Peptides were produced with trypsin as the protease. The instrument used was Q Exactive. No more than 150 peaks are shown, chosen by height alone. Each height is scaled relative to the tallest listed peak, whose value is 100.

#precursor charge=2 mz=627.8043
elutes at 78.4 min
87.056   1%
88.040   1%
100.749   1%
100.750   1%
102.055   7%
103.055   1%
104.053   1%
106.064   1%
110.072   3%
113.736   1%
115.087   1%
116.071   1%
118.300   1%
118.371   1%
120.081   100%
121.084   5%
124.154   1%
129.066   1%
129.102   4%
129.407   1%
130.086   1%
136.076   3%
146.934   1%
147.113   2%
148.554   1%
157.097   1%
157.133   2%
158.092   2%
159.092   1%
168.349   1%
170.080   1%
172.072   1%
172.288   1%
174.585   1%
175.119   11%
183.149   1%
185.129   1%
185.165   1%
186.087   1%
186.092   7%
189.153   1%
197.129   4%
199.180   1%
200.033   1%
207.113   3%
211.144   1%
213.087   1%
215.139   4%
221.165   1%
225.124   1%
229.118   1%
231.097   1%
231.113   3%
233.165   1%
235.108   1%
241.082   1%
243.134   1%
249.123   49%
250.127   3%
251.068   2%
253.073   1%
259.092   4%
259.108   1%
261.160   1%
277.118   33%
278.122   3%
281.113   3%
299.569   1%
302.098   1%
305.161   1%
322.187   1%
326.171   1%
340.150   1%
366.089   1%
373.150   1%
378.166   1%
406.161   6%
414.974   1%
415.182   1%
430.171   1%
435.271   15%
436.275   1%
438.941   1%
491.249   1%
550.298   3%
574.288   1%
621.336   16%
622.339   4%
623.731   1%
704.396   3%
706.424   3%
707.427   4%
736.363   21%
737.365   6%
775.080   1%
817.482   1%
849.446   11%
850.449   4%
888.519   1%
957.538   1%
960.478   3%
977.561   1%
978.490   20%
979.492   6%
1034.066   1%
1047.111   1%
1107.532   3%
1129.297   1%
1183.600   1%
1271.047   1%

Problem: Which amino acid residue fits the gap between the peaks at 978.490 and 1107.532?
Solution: Subtraction gives 129.042, which matches the residue mass of glutamate (E) (129.043).

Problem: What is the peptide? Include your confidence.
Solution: FEEIN(+0.98)ADLFR, 0.99

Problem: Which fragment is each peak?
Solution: D immonium (88.040), E immonium (102.055), F immonium (120.081), F immonium isotope (121.084), y1-NH3 (158.092), y1 (175.119), internal EI-CO (215.139), internal EI-H2O (225.124), internal IN(+0.98) (229.118), internal EE-CO (231.097), internal LF-CO (233.165), internal EE-H2O (241.082), internal EI (243.134), a2 (249.123), a2 isotope (250.127), internal EE (259.092), b2-H2O (259.108), internal LF (261.160), b2 (277.118), b2 isotope (278.122), internal N(+0.98)AD (302.098), y2-NH3 (305.161), y2 (322.187), a3 (378.166), b3 (406.161), internal IN(+0.98)AD (415.182), y3 (435.271), y3 isotope (436.275), y4 (550.298), y5 (621.336), y5 isotope (622.339), y6 (736.363), y6 isotope (737.365), y7 (849.446), y7 isotope (850.449), y8-H2O (960.478), y8 (978.490), y8 isotope (979.492), y9 (1107.532)

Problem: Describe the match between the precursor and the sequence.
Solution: The error is +1.0 ppm relative to the theoretical m/z of 627.8037.